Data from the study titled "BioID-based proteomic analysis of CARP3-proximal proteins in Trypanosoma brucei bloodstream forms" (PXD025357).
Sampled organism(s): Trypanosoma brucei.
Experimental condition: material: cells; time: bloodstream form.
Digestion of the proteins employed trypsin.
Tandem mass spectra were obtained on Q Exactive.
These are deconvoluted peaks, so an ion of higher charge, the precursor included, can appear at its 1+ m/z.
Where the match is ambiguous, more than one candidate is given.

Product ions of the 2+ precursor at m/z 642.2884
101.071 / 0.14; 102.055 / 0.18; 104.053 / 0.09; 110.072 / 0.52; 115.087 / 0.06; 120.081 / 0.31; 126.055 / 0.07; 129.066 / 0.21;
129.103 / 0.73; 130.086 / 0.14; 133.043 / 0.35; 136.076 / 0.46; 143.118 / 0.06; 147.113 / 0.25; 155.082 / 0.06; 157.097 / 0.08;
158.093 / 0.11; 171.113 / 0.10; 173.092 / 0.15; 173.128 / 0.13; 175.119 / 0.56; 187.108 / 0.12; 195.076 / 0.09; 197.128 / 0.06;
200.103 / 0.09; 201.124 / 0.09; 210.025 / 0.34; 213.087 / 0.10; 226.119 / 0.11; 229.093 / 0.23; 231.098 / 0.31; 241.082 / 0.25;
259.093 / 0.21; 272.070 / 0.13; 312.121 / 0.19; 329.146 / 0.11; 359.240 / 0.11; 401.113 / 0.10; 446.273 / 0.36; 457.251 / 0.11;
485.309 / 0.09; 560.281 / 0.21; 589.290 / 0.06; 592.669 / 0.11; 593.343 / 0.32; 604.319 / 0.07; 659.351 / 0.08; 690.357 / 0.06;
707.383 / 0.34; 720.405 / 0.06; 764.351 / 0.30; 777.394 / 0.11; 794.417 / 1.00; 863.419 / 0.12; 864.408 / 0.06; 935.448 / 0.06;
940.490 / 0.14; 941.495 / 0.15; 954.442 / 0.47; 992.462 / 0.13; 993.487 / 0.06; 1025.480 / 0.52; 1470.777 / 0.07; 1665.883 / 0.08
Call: EEAC(cam)SNFSALR (confidence 99%)
Modifications: carbamidomethylation on C4
Elemental formula: C52H82N16O20S
Precursor error: +0.8 ppm
Explained intensity: 46%
Fragment annotation:
102.055  a(1)
120.081  imm. F
133.043  imm. C(cam)
158.093  y(1)-NH3
175.119  y(1)
231.098  a(2)
241.082  b(2)-H2O
259.093  b(2)
312.121  b(3)-H2O
359.240  y(3)
446.273  y(4)
593.343  y(5)
690.357  y(6)-NH3
707.383  y(6)
777.394  y(7)-NH3
794.417  y(7)
954.442  y(8)
1025.480  y(9)